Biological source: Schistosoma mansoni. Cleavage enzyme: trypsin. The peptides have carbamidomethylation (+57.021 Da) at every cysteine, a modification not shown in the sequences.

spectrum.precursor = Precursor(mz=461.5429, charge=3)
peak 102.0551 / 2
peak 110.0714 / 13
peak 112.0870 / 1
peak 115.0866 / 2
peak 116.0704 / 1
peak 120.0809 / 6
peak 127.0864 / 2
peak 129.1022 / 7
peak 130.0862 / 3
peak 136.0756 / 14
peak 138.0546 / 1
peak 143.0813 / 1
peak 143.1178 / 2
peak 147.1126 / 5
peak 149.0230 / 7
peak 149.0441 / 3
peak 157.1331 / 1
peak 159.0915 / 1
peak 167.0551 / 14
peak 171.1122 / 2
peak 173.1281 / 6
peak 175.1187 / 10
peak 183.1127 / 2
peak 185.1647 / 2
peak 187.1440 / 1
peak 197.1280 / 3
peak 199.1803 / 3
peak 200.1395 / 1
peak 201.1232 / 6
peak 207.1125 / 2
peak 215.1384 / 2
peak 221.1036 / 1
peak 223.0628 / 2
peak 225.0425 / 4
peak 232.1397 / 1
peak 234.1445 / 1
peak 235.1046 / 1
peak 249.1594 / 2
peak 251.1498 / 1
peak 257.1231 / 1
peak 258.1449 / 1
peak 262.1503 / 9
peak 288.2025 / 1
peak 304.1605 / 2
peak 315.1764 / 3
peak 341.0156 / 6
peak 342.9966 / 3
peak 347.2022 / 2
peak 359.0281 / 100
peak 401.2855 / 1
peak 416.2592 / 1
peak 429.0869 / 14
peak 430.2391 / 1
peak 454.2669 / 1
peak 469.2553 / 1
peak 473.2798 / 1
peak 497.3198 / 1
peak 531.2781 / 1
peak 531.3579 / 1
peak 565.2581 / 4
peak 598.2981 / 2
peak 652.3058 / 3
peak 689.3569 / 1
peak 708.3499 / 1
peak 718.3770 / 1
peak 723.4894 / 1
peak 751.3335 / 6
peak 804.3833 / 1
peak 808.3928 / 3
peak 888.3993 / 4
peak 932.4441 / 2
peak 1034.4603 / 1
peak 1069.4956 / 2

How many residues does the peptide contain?
Number of residues: 11.

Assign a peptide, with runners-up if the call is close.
{"IYAM[Oxidation]HWSTDSR": "99%"}

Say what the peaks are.
136.0756 (Imm-Y), 110.0714 (Imm-H), 175.1187 (y1), 262.1503 (y2), 751.3335 (y6), 888.3993 (y7), 565.2581 (y5), 249.1594 (a2), 159.0915 (Imm-W), 112.0870 (Imm-R-NH3)